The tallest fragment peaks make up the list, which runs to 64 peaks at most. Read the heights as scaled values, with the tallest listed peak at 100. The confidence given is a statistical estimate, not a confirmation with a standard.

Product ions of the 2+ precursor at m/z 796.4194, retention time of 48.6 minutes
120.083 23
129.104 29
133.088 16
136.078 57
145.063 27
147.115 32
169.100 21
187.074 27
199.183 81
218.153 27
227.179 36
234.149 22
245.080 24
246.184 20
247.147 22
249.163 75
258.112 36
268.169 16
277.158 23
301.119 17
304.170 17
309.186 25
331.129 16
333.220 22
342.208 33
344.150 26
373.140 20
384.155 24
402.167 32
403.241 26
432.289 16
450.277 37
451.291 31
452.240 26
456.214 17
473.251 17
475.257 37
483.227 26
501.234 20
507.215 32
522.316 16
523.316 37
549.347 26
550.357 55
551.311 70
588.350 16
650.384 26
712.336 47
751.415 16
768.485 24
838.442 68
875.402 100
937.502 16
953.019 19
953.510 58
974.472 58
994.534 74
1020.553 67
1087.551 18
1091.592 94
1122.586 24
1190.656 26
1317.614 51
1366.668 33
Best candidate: GSGEAVAGETVAMVVSK
Probability correct: 90%
Chemical formula: C66H114N18O25S
Theoretical neutral mass: 1590.7923 Da
Precursor mass error: +20.0 ppm
Matched intensity: 21%
Backbone bonds with an ion: 9 of 16
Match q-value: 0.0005
Observed mass: 1590.824 Da
Residues whose order the peaks leave open: G1-S2, G3-E4, G8-M13
Annotated peaks: 147.115 = y1; 234.149 = y2; 333.220 = y3; 432.289 = y4; 1020.553 = y10; 1091.592 = y11; 1190.656 = y12; 145.063 = b2; 331.129 = b4; 402.167 = b5; 501.234 = b6; 129.104 = y1-H2O; 384.155 = b5-H2O; 483.227 = b6-H2O
Probable second peptide in the scan: LLDEQGVSYIAADAK, 2+, precursor 796.92. Ions: 218.153 = y2; 227.179 = b2; 342.208 = b3; 475.257 = y5; 838.442 = y8; 994.534 = y10; 1366.668 = y13

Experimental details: Proteins were digested with trypsin. For these measurements the instrument was Q Exactive HF-X and fragmentation was done by HCD.